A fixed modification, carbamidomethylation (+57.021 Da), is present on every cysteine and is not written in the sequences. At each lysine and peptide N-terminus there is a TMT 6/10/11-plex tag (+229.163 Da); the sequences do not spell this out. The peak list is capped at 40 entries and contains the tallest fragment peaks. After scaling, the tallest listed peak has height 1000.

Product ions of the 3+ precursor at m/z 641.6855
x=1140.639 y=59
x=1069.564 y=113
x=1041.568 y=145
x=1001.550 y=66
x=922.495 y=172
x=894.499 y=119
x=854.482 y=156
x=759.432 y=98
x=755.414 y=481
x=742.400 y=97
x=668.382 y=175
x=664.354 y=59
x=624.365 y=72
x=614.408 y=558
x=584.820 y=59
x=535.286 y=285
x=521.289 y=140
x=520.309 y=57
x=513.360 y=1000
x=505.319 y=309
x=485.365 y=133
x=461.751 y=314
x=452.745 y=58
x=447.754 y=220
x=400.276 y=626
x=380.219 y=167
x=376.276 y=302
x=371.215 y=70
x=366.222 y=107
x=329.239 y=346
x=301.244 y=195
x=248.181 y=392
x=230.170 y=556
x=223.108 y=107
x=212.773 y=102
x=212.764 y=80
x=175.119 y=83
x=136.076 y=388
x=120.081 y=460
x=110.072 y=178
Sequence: RSNATYFVSYEK (prob. 0.99)
Mods: only the fixed ones
Molecular formula: C82[13C]8H137N19[15N]2O25
Calculated monoisotopic mass: 1922.0304 Da
Error: +2.2 ppm
Matched intensity: 50%
Cleavages seen: 7 of 11
Neutral mass: 1922.035 Da
Residues the ladder does not order: R1-T5
Annotation: 376.276 y1 +K; 505.319 y2 +E; 668.382 y3 +Y; 755.414 y4 +S; 854.482 y5 +V; 1001.550 y6 +F; 759.432 b5; 380.219 b5++; 922.495 b6 +Y; 461.751 b6++; 1069.564 b7 +F; 535.286 b7++; 584.820 b8++ +V; 742.400 b5-NH3; 371.215 b5-H2O++; 452.745 b6-H2O++; 894.499 a6; 1041.568 a7; 120.081 imm F; 136.076 imm Y; 230.170 whole tag

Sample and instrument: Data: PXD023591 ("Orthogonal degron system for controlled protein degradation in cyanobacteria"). Sample: Synechococcus elongatus PCC 7942 = FACHB-805. The sample: strain: PCC 7942; method: TMT labelling, nanoLC-MS/MS Q Exactive HF-X, HCD DDA; mixed conditions: uninduced, 2 h induced, 4 h induced degron system (3 replicates each). Enzyme used for proteolysis: trypsin.